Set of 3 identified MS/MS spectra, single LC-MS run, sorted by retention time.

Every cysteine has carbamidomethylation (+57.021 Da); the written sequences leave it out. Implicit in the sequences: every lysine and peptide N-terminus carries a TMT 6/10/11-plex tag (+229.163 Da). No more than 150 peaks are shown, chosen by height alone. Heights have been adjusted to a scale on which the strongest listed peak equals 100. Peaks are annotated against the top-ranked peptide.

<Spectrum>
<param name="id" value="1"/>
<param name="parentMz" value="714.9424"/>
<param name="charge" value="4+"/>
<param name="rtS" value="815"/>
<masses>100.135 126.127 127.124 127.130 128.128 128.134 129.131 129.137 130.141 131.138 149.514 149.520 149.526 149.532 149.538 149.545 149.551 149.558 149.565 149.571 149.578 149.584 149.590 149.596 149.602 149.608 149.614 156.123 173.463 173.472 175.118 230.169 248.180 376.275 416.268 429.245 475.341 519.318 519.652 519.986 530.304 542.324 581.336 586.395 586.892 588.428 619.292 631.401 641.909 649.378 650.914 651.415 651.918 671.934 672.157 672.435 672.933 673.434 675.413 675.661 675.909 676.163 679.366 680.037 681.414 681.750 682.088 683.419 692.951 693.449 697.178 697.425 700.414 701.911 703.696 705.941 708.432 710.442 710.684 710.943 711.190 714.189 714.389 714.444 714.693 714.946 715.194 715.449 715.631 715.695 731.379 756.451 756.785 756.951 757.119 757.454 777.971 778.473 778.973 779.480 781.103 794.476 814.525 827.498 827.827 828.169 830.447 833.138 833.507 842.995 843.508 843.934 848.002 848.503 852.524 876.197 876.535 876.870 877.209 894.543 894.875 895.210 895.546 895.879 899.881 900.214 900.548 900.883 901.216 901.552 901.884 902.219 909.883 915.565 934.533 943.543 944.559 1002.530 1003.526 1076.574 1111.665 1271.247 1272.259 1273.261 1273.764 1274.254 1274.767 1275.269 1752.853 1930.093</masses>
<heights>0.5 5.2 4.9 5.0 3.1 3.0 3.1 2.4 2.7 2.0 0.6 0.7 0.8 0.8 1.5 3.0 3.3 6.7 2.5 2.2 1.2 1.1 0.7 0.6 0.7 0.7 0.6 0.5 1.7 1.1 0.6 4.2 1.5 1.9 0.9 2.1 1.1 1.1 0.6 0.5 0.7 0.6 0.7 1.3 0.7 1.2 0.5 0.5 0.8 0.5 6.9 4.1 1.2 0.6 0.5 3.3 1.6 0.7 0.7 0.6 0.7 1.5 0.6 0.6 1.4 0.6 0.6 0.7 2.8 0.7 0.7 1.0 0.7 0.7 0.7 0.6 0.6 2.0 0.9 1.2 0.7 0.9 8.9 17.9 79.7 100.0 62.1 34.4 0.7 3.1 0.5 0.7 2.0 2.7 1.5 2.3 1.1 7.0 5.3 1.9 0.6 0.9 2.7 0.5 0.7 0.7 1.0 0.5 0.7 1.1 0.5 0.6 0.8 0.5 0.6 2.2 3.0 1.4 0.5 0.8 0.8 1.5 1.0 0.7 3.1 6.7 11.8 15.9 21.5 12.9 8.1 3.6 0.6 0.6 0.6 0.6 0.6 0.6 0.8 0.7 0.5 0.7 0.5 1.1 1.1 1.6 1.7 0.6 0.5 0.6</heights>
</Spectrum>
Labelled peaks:
* 376.275 = y1+ +K
* 475.341 = y2+ +V
* 588.428 = y3+ +L
* 814.525 = y5+ +PE
* 586.395 = y6++ +K
* 650.914 = y7++ +E
* 708.432 = y8++ +N(deam)
* 756.951 = y9++ +P
* 852.524 = y14+++
* 915.565 = b4+
* 672.435 = b6++ +AK
* 778.473 = b8++ +PN(deam)
* 519.318 = b8+++
* 842.995 = b9++ +E
* 681.414 = b10+++ +K
* 756.785 = b12+++ +PE
* 794.476 = b13+++ +L
* 827.498 = b14+++ +V
* 641.909 = y7-H2O++
* 710.442 = p-NH3++++
* 714.693 = p++++
* 230.169 = tag ion
* 126.127 = reporter
* 127.124 = reporter
* 127.130 = reporter
* 128.128 = reporter
* 128.134 = reporter
* 129.131 = reporter
* 129.137 = reporter
* 130.141 = reporter
* 131.138 = reporter
* 519.652 = b8+++ iso1
* 519.986 = b8+++ iso2
* 586.892 = y6++ iso1
* 651.415 = y7++ iso1
* 651.918 = y7++ iso2
* 672.933 = b6++ iso1
* 673.434 = b6++ iso2
* 681.750 = b10+++ iso1
* 682.088 = b10+++ iso2
* 714.946 = p++++ iso1
* 715.194 = p++++ iso2
* 715.449 = p++++ iso3
* 757.119 = b12+++ iso1
* 757.454 = b12+++ iso2
* 778.973 = b8++ iso1
* 779.480 = b8++ iso2
* 827.827 = b14+++ iso1
* 828.169 = b14+++ iso2
Top candidate: AKQEAKPN(deam)EKPELVK selected as M+1
Conf.: 0.90
Mods: deamidation on N8
Bonds covered: 10 of 14
Protein match: 40S ribosomal protein s15-like protein (CTHT_0009120, G0S084)

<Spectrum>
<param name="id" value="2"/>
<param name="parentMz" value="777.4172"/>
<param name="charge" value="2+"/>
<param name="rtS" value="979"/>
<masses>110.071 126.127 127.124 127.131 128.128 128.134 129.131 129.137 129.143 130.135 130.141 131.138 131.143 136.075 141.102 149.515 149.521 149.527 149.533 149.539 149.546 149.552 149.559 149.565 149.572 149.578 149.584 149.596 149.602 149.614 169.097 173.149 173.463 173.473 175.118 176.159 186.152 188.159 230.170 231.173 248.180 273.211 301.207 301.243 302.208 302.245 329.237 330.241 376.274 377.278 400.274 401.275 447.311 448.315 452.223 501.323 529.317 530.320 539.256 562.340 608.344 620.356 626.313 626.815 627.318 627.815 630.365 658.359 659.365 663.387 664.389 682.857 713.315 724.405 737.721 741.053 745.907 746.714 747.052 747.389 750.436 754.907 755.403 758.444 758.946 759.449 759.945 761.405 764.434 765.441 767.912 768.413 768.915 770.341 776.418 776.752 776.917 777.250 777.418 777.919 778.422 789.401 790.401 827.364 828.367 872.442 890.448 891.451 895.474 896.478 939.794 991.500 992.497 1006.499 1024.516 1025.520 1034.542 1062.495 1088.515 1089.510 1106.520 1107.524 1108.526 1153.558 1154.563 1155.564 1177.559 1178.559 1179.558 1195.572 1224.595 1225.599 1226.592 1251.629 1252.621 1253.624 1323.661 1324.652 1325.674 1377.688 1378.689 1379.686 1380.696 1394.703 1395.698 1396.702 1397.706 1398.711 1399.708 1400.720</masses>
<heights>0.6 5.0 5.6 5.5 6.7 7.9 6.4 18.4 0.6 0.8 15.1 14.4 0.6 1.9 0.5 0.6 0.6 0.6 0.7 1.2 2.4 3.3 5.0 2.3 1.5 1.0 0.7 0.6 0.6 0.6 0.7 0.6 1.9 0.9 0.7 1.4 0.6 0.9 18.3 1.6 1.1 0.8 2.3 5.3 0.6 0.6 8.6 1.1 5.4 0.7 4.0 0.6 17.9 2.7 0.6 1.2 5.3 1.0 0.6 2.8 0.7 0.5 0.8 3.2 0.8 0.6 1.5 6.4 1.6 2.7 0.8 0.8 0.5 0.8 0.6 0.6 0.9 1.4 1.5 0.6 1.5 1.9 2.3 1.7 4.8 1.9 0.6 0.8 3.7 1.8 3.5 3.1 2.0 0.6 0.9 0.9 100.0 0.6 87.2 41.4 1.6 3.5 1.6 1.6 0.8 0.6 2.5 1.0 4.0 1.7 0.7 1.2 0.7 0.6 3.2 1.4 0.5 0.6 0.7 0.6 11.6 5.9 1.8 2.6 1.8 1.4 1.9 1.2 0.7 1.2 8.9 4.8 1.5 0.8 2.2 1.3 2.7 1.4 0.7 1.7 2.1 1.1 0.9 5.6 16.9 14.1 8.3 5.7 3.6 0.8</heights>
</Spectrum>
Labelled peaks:
* 376.274 = y1+ +K
* 447.311 = y2+ +A
* 562.340 = y3+ +D
* 663.387 = y4+ +T
* 764.434 = y5+ +T
* 895.474 = y6+ +M
* 1024.516 = y7+ +E
* 1153.558 = y8+ +E
* 1224.595 = y9+ +A
* 329.237 = b1+ +V
* 400.274 = b2+ +A
* 529.317 = b3+ +E
* 658.359 = b4+ +E
* 789.401 = b5+ +M
* 890.448 = b6+ +T
* 991.500 = b7+ +T
* 1106.520 = b8+ +D
* 1177.559 = b9+ +A
* 1006.499 = y7-H2O+
* 872.442 = b6-H2O+
* 1088.515 = b8-H2O+
* 301.243 = a1+
* 501.323 = a3+
* 630.365 = a4+
* 761.405 = a5+
* 767.912 = p-H2O++
* 776.917 = p++
* 230.170 = tag ion
* 126.127 = reporter
* 127.124 = reporter
* 127.131 = reporter
* 128.128 = reporter
* 128.134 = reporter
* 129.131 = reporter
* 129.137 = reporter
* 129.143 = reporter
* 130.135 = reporter
* 130.141 = reporter
* 131.138 = reporter
* 131.143 = reporter
* 231.173 = tag ion iso1
* 302.245 = a1+ iso1
* 330.241 = b1+ iso1
* 377.278 = y1+ iso1
* 401.275 = b2+ iso1
* 448.315 = y2+ iso1
* 530.320 = b3+ iso1
* 659.365 = b4+ iso1
* 664.389 = y4+ iso1
* 765.441 = y5+ iso1
* 768.413 = p-H2O++ iso1
* 768.915 = p-H2O++ iso2
* 777.418 = p++ iso1
* 777.919 = p++ iso2
* 778.422 = p++ iso3
* 790.401 = b5+ iso1
* 891.451 = b6+ iso1
* 896.478 = y6+ iso1
* 992.497 = b7+ iso1
* 1025.520 = y7+ iso1
* 1089.510 = b8-H2O+ iso1
* 1107.524 = b8+ iso1
* 1108.526 = b8+ iso2
* 1154.563 = y8+ iso1
* 1155.564 = y8+ iso2
* 1178.559 = b9+ iso1
* 1179.558 = b9+ iso2
* 1225.599 = y9+ iso1
* 1226.592 = y9+ iso2
Top candidate: VAEEMTTDAK selected as M+1
Conf.: 0.99
Mods: only the fixed ones
Bonds covered: 9 of 9
Protein match: Putative Co-chaperone protein (CTHT_0005590, G0RY65)

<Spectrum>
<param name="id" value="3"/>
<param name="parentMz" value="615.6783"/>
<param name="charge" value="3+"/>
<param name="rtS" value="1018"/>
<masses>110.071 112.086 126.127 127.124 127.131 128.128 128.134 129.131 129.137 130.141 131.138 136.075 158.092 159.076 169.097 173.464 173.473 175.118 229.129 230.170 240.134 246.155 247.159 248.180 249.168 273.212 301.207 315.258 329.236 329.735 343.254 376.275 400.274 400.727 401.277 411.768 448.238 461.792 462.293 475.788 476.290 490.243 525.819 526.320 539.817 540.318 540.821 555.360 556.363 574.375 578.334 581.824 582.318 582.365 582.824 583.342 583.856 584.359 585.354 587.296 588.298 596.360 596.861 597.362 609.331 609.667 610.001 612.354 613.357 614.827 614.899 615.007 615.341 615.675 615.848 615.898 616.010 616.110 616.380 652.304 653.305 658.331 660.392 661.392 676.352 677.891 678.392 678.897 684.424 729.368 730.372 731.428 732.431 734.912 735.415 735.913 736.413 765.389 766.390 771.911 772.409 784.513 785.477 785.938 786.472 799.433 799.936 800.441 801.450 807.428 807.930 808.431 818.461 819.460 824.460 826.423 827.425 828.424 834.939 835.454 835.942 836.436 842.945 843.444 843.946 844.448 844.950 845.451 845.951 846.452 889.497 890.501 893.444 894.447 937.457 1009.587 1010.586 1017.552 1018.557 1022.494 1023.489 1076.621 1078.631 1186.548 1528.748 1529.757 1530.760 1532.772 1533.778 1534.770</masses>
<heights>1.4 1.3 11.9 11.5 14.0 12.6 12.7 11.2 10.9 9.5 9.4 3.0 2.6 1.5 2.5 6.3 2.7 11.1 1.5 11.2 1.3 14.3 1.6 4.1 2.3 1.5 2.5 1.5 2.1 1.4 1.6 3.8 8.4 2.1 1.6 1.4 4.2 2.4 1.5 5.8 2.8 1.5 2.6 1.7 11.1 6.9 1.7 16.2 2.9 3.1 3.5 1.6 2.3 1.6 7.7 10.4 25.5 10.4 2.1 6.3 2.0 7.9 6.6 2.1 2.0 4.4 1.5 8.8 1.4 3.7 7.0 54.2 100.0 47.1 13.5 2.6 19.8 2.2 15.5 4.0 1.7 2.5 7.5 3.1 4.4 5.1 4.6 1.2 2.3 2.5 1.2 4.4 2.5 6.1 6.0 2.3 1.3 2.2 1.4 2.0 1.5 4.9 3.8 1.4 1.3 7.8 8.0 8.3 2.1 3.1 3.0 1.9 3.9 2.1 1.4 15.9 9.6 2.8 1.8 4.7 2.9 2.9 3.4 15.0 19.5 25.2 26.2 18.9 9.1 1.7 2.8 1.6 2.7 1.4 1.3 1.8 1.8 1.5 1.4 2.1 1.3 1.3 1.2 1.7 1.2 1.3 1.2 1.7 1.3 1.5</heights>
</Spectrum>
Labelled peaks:
* 175.118 = y1+ +R
* 246.155 = y2+ +A
* 652.304 = y5+ +YNE
* 765.389 = y6+ +I
* 893.444 = y7+ +Q
* 1022.494 = y8+ +E
* 771.911 = y10++ +KY
* 301.207 = b1+ +A
* 475.788 = b4++ +KYE
* 1078.631 = b5+ +Q
* 539.817 = b5++
* 596.360 = b6++ +I
* 677.891 = b7++ +Y
* 734.912 = b8++ +N
* 799.433 = b9++ +E
* 158.092 = y1-NH3+
* 229.129 = y2-NH3+
* 273.212 = a1+
* 609.331 = p-NH3+++
* 615.007 = p+++
* 112.086 = imm. R-NH3
* 136.075 = imm. Y
* 230.170 = tag ion
* 126.127 = reporter
* 127.124 = reporter
* 127.131 = reporter
* 128.128 = reporter
* 128.134 = reporter
* 129.131 = reporter
* 129.137 = reporter
* 130.141 = reporter
* 131.138 = reporter
* 247.159 = y2+ iso1
* 476.290 = b4++ iso1
* 540.318 = b5++ iso1
* 540.821 = b5++ iso2
* 596.861 = b6++ iso1
* 597.362 = b6++ iso2
* 609.667 = p-NH3+++ iso1
* 610.001 = p-NH3+++ iso2
* 615.341 = p+++ iso1
* 615.675 = p+++ iso2
* 616.010 = p+++ iso3
* 653.305 = y5+ iso1
* 678.392 = b7++ iso1
* 678.897 = b7++ iso2
* 735.415 = b8++ iso1
* 735.913 = b8++ iso2
* 736.413 = b8++ iso3
* 766.390 = y6+ iso1
* 772.409 = y10++ iso1
* 799.936 = b9++ iso1
* 800.441 = b9++ iso2
* 894.447 = y7+ iso1
* 1023.489 = y8+ iso1
Top candidate: AKYEQIYNEAR selected as M+2
Conf.: 0.99
Mods: only the fixed ones
Bonds covered: 9 of 10
Protein match: Endocytosis protein 3 (CTHT_0038390, G0S8K3)

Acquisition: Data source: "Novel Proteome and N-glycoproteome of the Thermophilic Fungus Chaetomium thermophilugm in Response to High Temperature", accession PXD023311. Organism of origin: Thermochaetoides thermophila. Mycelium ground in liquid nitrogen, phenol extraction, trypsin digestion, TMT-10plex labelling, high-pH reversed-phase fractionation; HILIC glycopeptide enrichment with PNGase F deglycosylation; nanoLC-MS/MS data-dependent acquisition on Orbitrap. Experimental condition: strain: CGMCC 3.17990; material: mycelium; medium: CCM medium; time: 3 days growth; temperature: 30, 50 and 55 °C mixed in one TMT set; fraction: 4. Protein digestion was performed with trypsin. These are HCD spectra acquired on Q Exactive Plus.